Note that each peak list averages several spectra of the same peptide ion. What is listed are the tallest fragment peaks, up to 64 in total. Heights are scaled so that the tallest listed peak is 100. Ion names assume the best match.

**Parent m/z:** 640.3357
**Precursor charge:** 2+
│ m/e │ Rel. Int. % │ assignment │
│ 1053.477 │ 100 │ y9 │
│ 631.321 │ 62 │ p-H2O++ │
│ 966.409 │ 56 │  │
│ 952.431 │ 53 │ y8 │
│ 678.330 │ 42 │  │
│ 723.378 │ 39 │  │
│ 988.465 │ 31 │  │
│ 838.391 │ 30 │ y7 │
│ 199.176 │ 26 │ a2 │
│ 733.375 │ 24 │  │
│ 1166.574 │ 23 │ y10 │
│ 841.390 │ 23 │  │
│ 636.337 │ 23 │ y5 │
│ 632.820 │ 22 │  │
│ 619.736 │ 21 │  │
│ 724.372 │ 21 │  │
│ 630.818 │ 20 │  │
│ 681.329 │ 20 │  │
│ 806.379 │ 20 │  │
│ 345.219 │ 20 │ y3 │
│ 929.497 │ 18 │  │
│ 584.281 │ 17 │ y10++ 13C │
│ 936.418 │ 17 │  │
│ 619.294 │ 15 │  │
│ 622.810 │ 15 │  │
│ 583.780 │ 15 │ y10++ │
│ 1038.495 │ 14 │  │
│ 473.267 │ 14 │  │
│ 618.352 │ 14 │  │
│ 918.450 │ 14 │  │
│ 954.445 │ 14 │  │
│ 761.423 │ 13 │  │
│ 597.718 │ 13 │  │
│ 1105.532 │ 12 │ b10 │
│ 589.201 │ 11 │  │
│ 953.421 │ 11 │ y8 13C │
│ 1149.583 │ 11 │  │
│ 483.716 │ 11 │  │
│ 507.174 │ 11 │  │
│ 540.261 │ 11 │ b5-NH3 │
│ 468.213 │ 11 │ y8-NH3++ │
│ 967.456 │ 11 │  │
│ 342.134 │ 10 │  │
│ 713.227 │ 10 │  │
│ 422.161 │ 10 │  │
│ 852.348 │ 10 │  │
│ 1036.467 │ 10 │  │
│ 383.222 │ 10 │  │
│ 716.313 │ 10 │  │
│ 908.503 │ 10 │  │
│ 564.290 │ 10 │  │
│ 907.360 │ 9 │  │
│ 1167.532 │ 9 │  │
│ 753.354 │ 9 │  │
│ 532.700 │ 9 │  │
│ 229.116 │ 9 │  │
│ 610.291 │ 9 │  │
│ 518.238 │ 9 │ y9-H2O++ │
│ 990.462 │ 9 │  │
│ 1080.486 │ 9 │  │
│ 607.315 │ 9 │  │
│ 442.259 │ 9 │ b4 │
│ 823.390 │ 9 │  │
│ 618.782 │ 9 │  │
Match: LLTNDSYQGIR [very high, 99%]
Theoretical neutral mass: 1278.6568 Da | Share of listed intensity explained: 37% | Bond coverage: 7 of 10

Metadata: Sample species: Zea mays. Fragmentation was carried out by CID.